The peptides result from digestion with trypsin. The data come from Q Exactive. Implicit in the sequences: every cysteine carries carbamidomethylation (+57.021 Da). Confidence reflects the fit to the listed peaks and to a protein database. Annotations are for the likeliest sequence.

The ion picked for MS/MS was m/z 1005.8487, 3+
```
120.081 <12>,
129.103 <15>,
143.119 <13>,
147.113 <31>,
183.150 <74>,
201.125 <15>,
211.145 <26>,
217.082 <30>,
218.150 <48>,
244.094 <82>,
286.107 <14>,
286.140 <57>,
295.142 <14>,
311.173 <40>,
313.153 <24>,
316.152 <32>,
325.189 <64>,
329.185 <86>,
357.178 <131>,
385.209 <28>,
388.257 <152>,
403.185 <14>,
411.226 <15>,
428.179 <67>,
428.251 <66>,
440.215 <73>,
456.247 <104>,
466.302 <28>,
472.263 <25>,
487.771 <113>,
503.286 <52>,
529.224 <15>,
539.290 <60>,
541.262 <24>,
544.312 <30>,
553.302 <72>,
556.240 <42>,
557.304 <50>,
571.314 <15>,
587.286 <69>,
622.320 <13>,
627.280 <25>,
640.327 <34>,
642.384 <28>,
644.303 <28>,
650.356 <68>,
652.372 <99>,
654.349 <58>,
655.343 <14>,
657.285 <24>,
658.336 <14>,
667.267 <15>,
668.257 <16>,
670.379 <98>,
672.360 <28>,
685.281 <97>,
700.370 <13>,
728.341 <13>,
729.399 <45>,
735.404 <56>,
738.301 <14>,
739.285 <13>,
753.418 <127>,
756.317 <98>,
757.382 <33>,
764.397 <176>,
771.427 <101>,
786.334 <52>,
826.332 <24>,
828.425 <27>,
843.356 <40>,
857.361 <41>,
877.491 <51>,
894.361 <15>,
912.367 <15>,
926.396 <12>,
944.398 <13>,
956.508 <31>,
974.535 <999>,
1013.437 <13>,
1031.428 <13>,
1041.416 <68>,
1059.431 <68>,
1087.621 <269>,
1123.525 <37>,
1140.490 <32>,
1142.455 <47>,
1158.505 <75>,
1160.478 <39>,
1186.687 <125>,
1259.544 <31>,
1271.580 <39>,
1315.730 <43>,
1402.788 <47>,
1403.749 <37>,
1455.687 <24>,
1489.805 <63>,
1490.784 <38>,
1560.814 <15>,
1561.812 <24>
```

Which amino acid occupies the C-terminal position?
K, lysine.

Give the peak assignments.
147.113 (y1 +K), 218.150 (y2 +A), 388.257 (y4 +GL), 503.286 (y5 +D), 650.356 (y6 +F), 764.397 (y7 +N), 974.535 (y9 +PI), 487.771 (y9^2), 1087.621 (y10 +L), 544.312 (y10^2), 1186.687 (y11 +V), 1315.730 (y12 +E), 1489.805 (y14 +SS), 244.094 (b3 +ADG), 357.178 (b4 +L), 456.247 (b5 +V), 670.379 (b7 +TL), 771.427 (b8 +T), 129.103 (y1-H2O), 201.125 (y2-NH3), 539.290 (b6-H2O), 652.372 (b7-H2O), 753.418 (b8-H2O), 329.185 (a4), 428.251 (a5), 642.384 (a7), 183.150 (internal LP-CO), 211.145 (internal LP), 217.082 (internal SE), 286.140 (internal DGL), 295.142 (internal PSQ-H2O), 313.153 (internal PSQ), 316.152 (internal SEV), 325.189 (internal PIN), 385.209 (internal DGLV), 403.185 (internal SSEV), 428.179 (internal PSQD), 556.240 (internal PSQDQ), 587.286 (internal PINFD), 644.303 (internal PINFDG), 685.281 (internal PSQDQE), 120.081 (Imm-F)

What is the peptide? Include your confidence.
ADGLVTLTPSQDQEASSEVLPINFDGLAK - almost certain, 99%